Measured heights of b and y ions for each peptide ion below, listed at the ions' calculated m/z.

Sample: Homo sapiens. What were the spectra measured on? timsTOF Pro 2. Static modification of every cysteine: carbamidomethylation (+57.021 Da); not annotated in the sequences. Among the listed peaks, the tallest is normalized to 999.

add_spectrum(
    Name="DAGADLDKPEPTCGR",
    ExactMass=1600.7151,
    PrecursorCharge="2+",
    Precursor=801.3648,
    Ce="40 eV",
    MZ=[786.363, 816.367, 543.241, 590.271, 430.157, 1059.489, 658.268, 1012.458, 944.462, 1287.600],
    RelativeIntensity=[999, 819, 737, 704, 600, 519, 420, 311, 246, 224],
    annotation=["b8", "y7", "b6", "y5", "b5", "y9", "b7", "b10", "y8", "y11"]
)

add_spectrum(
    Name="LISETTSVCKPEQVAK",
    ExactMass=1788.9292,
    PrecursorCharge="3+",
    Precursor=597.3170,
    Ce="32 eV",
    MZ=[480.253, 782.388, 674.350, 623.827, 573.303, 991.477, 529.787, 1058.566, 445.277, 959.498, 574.320, 838.930, 671.372],
    RelativeIntensity=[999, 927, 740, 728, 700, 470, 454, 394, 358, 350, 275, 275, 251],
    annotation=["y8^2", "y14^2", "y12^2", "y11^2", "y10^2", "b9", "y9^2", "y9", "y4", "y8", "y5", "y15^2", "y6"]
)

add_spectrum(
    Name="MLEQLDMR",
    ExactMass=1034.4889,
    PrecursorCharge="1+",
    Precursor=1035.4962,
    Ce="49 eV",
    MZ=[306.159, 502.233, 662.329, 534.270, 730.344],
    RelativeIntensity=[999, 790, 540, 379, 379],
    annotation=["y2", "b4", "y5", "y4", "b6"]
)

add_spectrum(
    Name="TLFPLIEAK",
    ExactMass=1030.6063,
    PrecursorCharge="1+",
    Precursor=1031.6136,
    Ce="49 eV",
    MZ=[670.413, 460.277, 459.260, 347.193, 685.428, 885.508, 814.471, 572.344, 817.482, 930.566, 573.361],
    RelativeIntensity=[999, 910, 692, 544, 504, 495, 435, 386, 361, 262, 104],
    annotation=["y6", "y4", "b4", "y3", "b6", "b8", "b7", "b5", "y7", "y8", "y5"]
)

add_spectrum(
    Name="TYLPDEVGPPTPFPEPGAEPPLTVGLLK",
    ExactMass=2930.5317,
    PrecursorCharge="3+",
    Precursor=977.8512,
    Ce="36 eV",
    MZ=[646.385, 818.393, 1057.580, 630.419, 1029.069, 881.493, 378.202, 759.432, 529.371, 1277.676, 972.467, 1066.651, 590.282, 875.415, 1334.218, 937.608, 719.325, 1415.749, 1194.709, 1420.805, 1291.762, 1640.784, 840.555],
    RelativeIntensity=[999, 878, 627, 497, 476, 437, 428, 420, 415, 398, 372, 368, 355, 355, 342, 333, 285, 272, 260, 199, 195, 177, 164],
    annotation=["y13^2", "b7", "y21^2", "y6", "y20^2", "y17^2", "b3", "y15^2", "y5", "y25^2", "b9", "y10", "b5", "b8", "y26^2", "y9", "b6", "y27^2", "y12", "y14", "y13", "b15", "y8"]
)

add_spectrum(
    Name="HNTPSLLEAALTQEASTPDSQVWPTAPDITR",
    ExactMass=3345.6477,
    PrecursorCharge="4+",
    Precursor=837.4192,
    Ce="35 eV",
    MZ=[870.468, 624.833, 482.248, 435.738, 921.455, 788.902, 517.767, 842.420, 382.208, 446.730, 773.415, 1155.616, 791.897, 753.383, 1056.547, 650.326, 882.942, 963.489, 528.777, 601.330, 1146.061, 450.210, 1100.529, 537.242, 672.367, 1147.611, 892.452, 985.976, 763.410, 1034.526, 1376.717, 1582.786],
    RelativeIntensity=[999, 563, 539, 416, 404, 381, 371, 362, 344, 332, 322, 283, 261, 249, 249, 246, 239, 229, 194, 192, 180, 170, 165, 160, 155, 148, 133, 128, 103, 89, 66, 62],
    annotation=["y8", "b12^2", "b9^2", "y8^2", "y17^2", "b15^2", "b10^2", "y15^2", "b7^2", "b8^2", "y7", "y10", "y14^2", "b14^2", "y9", "b6", "b17^2", "b9", "y9^2", "y5", "b22^2", "b4", "y20^2", "b5", "y6", "b11", "b8", "y18^2", "b7", "b10", "b13", "y14"]
)

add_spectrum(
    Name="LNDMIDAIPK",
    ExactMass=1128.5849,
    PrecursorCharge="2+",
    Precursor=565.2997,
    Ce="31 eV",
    MZ=[428.287, 1016.508, 656.398, 787.438, 543.314, 902.465, 474.202],
    RelativeIntensity=[999, 569, 502, 497, 460, 400, 54],
    annotation=["y4", "y9", "y6", "y7", "y5", "y8", "b4"]
)

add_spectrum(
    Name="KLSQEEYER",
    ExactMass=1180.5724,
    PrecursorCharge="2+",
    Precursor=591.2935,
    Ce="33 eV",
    MZ=[596.267, 725.310, 940.401, 853.369, 1053.485],
    RelativeIntensity=[999, 895, 719, 416, 400],
    annotation=["y4", "y5", "y7", "y6", "y8"]
)

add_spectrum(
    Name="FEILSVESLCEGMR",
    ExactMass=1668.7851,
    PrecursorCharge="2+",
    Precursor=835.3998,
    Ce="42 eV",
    MZ=[277.118, 852.370, 1167.513, 492.223, 652.254, 689.387, 1280.597, 1080.481, 981.413, 390.202, 1393.681],
    RelativeIntensity=[999, 558, 406, 370, 348, 312, 299, 285, 272, 147, 103],
    annotation=["b2", "y7", "y10", "y4", "y5", "b6", "y11", "y9", "y8", "b3", "y12"]
)

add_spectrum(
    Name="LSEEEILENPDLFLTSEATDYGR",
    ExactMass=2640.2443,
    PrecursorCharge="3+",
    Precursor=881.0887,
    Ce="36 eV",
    MZ=[898.390, 811.358, 459.209, 500.223, 814.419, 849.902, 701.335, 630.299, 510.231, 588.251, 682.315, 943.462, 395.204, 1057.505, 1154.558, 611.278, 1259.590, 999.438, 1112.522, 1156.550, 970.965],
    RelativeIntensity=[999, 671, 647, 613, 574, 536, 526, 502, 444, 444, 439, 430, 357, 343, 343, 338, 338, 328, 256, 154, 48],
    annotation=["y8", "y7", "b4", "y9^2", "b7", "y15^2", "b6", "y11^2", "y4", "b5", "y6", "b8", "y3", "b9", "b10", "y5", "y11", "y9", "y10", "y20^2", "y17^2"]
)

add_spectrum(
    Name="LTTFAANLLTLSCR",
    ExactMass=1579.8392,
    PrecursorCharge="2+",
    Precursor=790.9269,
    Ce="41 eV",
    MZ=[1047.562, 1118.599, 862.482, 636.313, 749.397, 976.524, 1366.715],
    RelativeIntensity=[999, 787, 755, 535, 496, 464, 448],
    annotation=["y9", "y10", "y7", "y5", "y6", "y8", "y12"]
)

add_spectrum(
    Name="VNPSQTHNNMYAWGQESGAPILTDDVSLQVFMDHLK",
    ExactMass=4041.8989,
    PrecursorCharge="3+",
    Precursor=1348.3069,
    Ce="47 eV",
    MZ=[1142.016, 1343.663, 397.256, 764.369, 1250.623, 512.283, 790.392, 986.016, 889.460, 1357.595, 880.948, 878.411, 1036.948, 716.369, 1085.474, 1543.675],
    RelativeIntensity=[999, 897, 829, 591, 591, 564, 564, 564, 530, 482, 462, 435, 435, 197, 61, 61],
    annotation=["b21^2", "y24^2", "y3", "b7", "y23^2", "y4", "y6", "y17^2", "y7", "b12", "y15^2", "b8", "b19^2", "y12^2", "b20^2", "b13"]
)